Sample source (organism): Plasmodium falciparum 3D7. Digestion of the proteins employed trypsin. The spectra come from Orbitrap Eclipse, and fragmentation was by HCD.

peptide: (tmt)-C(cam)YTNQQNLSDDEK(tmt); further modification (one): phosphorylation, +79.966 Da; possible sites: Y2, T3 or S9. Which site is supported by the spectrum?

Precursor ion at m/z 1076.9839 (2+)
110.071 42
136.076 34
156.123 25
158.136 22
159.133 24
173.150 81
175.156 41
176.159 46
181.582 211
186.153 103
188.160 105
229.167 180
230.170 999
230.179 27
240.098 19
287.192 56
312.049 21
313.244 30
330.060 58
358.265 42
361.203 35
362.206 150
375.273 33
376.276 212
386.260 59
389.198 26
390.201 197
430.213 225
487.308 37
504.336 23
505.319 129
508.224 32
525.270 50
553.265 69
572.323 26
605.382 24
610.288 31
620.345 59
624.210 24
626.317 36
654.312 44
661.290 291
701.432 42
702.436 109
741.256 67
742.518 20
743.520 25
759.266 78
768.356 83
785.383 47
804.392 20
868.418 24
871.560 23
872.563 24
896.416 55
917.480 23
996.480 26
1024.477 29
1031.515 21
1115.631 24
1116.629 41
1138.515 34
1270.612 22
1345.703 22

Judged by b3 at 654.312, b4 at 768.356 and b5 at 896.416, the fit is to S9 and not to T3. Ion evidence (b2 at 553.265, b4 at 768.356 and b5 at 896.416) fits S9, not Y2. S9 is the modified position, so the peptide reads (tmt)-C(cam)YTNQQNLS(ph)DDEK(tmt).

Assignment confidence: 99%
Peak identities: imm. Y (136.08), whole tag (230.17), y1-18 (358.27), a1 (362.21), y1 (376.28), b1 (390.20), y2-18 (487.31), y2 (505.32), a2 (525.27), b2 (553.27), y3 (620.35), a3 (626.32), b3 (654.31), b4 (768.36), y5-98 (804.39), a5 (868.42), b5 (896.42), y6-98 (917.48), a6 (996.48), b6 (1024.48), y7-98 (1031.52), b7 (1138.52)